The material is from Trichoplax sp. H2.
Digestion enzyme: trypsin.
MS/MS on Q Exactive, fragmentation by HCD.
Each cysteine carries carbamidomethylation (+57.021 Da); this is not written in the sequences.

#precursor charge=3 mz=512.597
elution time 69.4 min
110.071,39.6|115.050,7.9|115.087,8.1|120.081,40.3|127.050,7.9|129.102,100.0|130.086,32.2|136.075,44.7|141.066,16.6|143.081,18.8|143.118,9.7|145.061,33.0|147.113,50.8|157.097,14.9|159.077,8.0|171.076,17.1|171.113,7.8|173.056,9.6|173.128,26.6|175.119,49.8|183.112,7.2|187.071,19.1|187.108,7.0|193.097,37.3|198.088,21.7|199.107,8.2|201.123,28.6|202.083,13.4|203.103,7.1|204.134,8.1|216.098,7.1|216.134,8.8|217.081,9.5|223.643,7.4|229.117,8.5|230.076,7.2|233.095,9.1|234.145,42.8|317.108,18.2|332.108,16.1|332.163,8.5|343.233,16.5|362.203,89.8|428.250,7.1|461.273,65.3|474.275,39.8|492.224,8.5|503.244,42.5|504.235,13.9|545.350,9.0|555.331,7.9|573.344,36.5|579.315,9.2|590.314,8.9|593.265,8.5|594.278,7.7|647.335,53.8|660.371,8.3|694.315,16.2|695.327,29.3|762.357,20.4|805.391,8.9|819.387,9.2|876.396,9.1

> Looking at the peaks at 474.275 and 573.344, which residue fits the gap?
The observed gap, 99.069, agrees with the residue mass of valine (V), 99.068.

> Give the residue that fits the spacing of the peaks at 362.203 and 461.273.
The interval measures 99.070 and matches valine (V), residue mass 99.068.

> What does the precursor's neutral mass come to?
Mass (neutral) 1534.769 Da, computed as (m/z − 1.00728) × 3.

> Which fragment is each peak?
147.11: y1 +K | 234.15: y2 +S | 362.20: y4 +GA | 461.27: y5 +V | 590.31: y6 +E | 647.34: y7 +G | 762.36: y8 +D | 819.39: y9 +G | 876.40: y10 +G | 343.23: b3 +KIT | 474.28: b4 +M | 573.34: b5 +V | 660.37: b6 +S | 129.10: y1-H2O | 130.09: y1-NH3 | 216.13: y2-H2O | 555.33: b5-H2O | 545.35: a5 | 198.09: internal GAS-H2O | 202.08: internal SGG | 216.10: internal GAS | 230.08: internal GGD | 317.11: internal SGGD | 332.16: internal TMV

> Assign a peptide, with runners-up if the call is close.
* KITMVSGGDGEVGASK (secure, 99%)